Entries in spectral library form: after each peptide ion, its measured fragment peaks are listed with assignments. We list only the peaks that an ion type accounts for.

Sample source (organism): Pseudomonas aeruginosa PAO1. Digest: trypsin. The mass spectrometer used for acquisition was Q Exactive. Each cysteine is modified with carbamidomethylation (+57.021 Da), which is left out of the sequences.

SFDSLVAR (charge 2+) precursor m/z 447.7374
72.081: 19 immonium V
86.097: 64 immonium L/I
120.081: 160 immonium F
175.119: 65 y1
203.066: 16 internal-DS
207.113: 1000 a2
229.130: 20 y2-17
235.107: 164 b2
246.156: 49 y2
263.102: 42 internal-FD
298.139: 14 internal-DSL-18
316.150: 20 internal-DSL
328.197: 13 y3-17
345.224: 98 y3
350.134: 48 b3
458.308: 62 y4
545.340: 195 y5
642.355: 21 y6-18
660.367: 369 y6
Conf.: 0.99

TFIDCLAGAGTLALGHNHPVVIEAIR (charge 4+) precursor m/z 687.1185
221.128: 1000 a2
249.122: 468 b2
276.064: 175 internal-DC
345.159: 69 internal-CLA
389.148: 274 internal-IDC
448.780: 83 y8^2
460.185: 66 internal-DCLA
601.365: 80 y5
671.372: 188 y12^2
700.431: 173 y6
727.914: 193 y13^2
763.433: 299 y14^2
819.973: 165 y15^2
870.492: 88 y16^2
896.552: 327 y8
899.010: 335 y17^2
934.533: 101 y18^2
954.031: 66 y19-18^2
963.034: 468 y19^2
990.052: 67 y20-17^2
998.554: 488 y20^2
1033.618: 119 y9
1055.090: 96 y21^2
1147.655: 75 y10
1341.735: 62 y12
Conf.: 0.99

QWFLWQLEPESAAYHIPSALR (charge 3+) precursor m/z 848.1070
175.119: 139 y1
227.102: 111 internal-EP
287.150: 320 a2
297.133: 130 b2-18
315.144: 459 b2
428.227: 125 internal-LWQ
444.203: 123 b3-18
445.186: 370 b3-17
462.213: 346 b3
543.325: 1000 y5
558.271: 196 b4-17
575.297: 118 b4
656.410: 302 y6
706.371: 617 y13^2
744.347: 147 b5-17
761.884: 162 y14-18^2
793.467: 362 y7
827.432: 138 y15^2
827.932: 159 y15^2 iso1
842.102: 117 precursor-18^3
842.431: 198 precursor-17^3
882.456: 128 y16-18^2
882.953: 176 y16-17^2
956.529: 244 y8
984.505: 192 y17^2
1027.566: 174 y9
1098.602: 124 y10
1113.551: 118 b8-18
1185.635: 162 y11
1411.733: 925 y13
1540.770: 158 y14
1653.851: 119 y15
Conf.: 0.90

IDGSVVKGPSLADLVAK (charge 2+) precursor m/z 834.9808
129.102: 259 y1-18
147.113: 152 y1
218.150: 334 y2
228.170: 79 internal-VK
229.117: 106 b2
317.216: 115 y3
355.160: 140 b4-18
359.156: 175 internal-DGSV
373.170: 108 b4
430.302: 174 y4
444.246: 118 a5
454.231: 177 b5-18
472.240: 195 b5
549.829: 137 y11^2
553.297: 99 b6-18
571.308: 117 b6
620.331: 309 b13^2
699.401: 79 b7
720.925: 284 y15^2
756.427: 151 b8
778.440: 103 y16^2
825.972: 107 precursor-18^2
913.533: 254 y9
952.549: 81 y10-18
970.557: 1000 y10
1098.654: 502 y11
1197.721: 233 y12
1239.660: 201 b13
1352.739: 117 b14
1451.804: 96 b15
Conf.: 0.99

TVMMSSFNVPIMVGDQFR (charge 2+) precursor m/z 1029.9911
173.128: 87 a2
175.118: 83 y1
201.123: 158 b2
231.115: 25 internal-VM
332.163: 94 b3
450.245: 106 y3
622.292: 158 y5
721.361: 31 y6
852.401: 91 y7
1062.537: 1000 y9
1161.606: 99 y10
1275.658: 156 y11
1422.726: 43 y12
1509.754: 92 y13
1596.781: 108 y14
Conf.: 0.99

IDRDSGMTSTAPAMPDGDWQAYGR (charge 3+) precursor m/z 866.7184
232.140: 44 y2
300.138: 72 internal-PAM
385.136: 27 internal-PDGD
395.206: 36 y3
438.700: 35 b8^2
466.242: 67 y4
523.732: 50 b10-18^2
559.250: 45 b11-18^2
582.758: 198 y10^2
594.299: 50 y5
616.781: 28 b12^2
643.298: 26 b13-18^2
648.275: 56 y11^2
732.327: 76 y13^2
775.342: 94 b7
780.379: 179 y6
876.393: 54 b8
945.414: 27 b9-18
952.427: 180 y8
963.420: 27 b9
1046.451: 64 b10-18
1064.478: 75 b10
1067.457: 87 y9
1107.511: 148 a11
1117.488: 36 b11-18
1135.506: 401 b11
1164.508: 1000 y10
1275.599: 35 a13
1295.555: 88 y11
1303.593: 138 b13
1366.581: 65 y12
1434.636: 138 b14
1463.639: 301 y13
Conf.: 0.99